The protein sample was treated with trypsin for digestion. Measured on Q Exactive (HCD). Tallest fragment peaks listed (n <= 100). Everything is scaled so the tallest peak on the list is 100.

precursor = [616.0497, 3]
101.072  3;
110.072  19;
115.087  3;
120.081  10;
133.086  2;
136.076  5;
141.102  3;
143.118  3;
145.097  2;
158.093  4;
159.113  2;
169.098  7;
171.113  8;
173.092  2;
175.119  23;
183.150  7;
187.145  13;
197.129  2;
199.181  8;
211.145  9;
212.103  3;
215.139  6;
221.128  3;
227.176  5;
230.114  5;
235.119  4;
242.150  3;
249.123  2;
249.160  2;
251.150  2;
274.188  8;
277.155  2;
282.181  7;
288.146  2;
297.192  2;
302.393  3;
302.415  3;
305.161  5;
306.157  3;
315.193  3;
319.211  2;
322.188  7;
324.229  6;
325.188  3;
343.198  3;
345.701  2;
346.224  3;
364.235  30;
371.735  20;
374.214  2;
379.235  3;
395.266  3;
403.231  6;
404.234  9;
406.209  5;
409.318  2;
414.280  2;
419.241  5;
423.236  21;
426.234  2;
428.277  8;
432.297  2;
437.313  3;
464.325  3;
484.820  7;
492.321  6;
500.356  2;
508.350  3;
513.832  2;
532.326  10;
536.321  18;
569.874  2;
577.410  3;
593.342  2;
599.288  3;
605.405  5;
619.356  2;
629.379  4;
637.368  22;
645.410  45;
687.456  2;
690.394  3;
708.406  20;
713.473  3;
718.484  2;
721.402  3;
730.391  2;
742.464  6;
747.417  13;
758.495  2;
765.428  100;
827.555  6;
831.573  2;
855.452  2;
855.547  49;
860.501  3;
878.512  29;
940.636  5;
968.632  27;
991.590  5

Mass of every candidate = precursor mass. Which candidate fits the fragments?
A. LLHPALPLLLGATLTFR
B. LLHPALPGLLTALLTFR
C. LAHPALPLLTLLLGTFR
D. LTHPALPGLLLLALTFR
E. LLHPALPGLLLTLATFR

Answer A: LLHPALPLLLGATLTFR. The counts of b and y ions that match are 20 for A, 10 for B, 5 for C, 5 for D and 11 for E.

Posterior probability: 0.99
Fragment annotation: 110.072 imm. H | 120.081 imm. F | 141.102 internal-PA-28 | 143.118 internal-LG-28 | 145.097 internal-AT-28 | 158.093 y1-17 | 169.098 internal-PA | 171.113 internal-LG | 173.092 internal-AT | 175.119 y1 | 183.150 internal-LP-28 | 187.145 internal-TL-28 | 197.129 internal-TL-18 | 199.181 a2 | 211.145 internal-LP | 212.103 internal-GAT-18 | 215.139 internal-TL | 221.128 internal-TF-28 | 227.176 b2 | 230.114 internal-GAT | 235.119 internal-HP | 242.150 internal-LGA | 249.123 internal-TF | 251.150 internal-LH | 282.181 internal-PAL | 305.161 y2-17 | 306.157 internal-HPA | 322.188 y2 | 324.229 internal-LPL | 343.198 internal-LGAT | 345.701 y6-18^2+ | 346.224 b3-18 | 364.235 b3 | 371.735 b7^2+ | 374.214 y7-18^2+ | 379.235 internal-PALP | 395.266 internal-ALPL | 406.209 y3-17 | 419.241 internal-LHPA | 423.236 y3 | 428.277 b8^2+ | 437.313 internal-LPLL | 484.820 b9^2+ | 492.321 internal-PALPL | 532.326 b5 | 536.321 y4 | 569.874 b11^2+ | 605.405 internal-PALPLL | 619.356 y5-18 | 637.368 y5 | 645.410 b6 | 690.394 y6-18 | 708.406 y6 | 742.464 b7 | 747.417 y7-18 | 765.428 y7 | 827.555 a8 | 855.547 b8 | 860.501 y8-18 | 878.512 y8 | 940.636 a9 | 968.632 b9 | 991.590 y9